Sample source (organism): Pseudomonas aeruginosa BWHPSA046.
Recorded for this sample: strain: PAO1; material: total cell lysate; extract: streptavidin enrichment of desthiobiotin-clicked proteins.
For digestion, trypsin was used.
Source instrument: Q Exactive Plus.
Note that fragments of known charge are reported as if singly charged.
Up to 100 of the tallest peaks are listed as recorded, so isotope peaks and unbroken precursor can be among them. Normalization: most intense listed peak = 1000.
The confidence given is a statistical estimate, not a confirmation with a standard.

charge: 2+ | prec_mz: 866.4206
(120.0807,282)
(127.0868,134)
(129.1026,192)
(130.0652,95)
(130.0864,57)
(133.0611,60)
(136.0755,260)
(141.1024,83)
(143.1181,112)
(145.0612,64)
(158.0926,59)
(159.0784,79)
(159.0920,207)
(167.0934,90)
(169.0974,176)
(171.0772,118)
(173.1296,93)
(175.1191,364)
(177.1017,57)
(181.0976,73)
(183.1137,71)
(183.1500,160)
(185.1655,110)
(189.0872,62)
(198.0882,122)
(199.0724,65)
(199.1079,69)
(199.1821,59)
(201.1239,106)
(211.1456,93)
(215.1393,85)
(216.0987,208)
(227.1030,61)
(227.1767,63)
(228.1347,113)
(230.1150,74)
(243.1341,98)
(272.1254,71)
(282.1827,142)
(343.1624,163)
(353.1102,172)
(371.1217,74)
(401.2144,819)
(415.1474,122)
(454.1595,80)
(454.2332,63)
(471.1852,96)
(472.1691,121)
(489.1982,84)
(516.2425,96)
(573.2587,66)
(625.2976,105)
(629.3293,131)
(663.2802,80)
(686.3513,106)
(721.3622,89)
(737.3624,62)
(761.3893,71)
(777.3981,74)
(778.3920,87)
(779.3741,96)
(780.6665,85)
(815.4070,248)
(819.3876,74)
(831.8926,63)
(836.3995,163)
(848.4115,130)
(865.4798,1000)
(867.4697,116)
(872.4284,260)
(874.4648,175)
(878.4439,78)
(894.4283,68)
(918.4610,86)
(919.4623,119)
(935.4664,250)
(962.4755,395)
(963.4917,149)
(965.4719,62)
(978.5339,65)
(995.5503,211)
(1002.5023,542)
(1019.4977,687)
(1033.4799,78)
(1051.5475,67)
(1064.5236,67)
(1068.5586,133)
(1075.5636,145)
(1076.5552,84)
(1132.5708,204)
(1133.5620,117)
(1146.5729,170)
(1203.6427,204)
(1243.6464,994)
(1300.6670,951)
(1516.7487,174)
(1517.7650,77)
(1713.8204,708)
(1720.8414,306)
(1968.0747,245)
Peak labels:
ion	m/z
y1	175.12
y3	401.21
y4	516.24
y5	629.33
y6	815.41
y7	962.48
y8	1075.56
y10	1243.65
y12	1516.75
b2	216.10
b4	489.20
y1-NH3	158.09
b2-H2O	198.09
b2-NH3	199.07
b3-NH3	371.12
b4-H2O	471.19
b4-NH3	472.17
internal-PAI	282.18
imm F	120.08
imm W	159.09
y12 isotope	1517.77
First choice: QSD[Carbamidomethyl]TPAIFWLDPER
Estimated confidence: 75%
Competing matches: none of these - 25%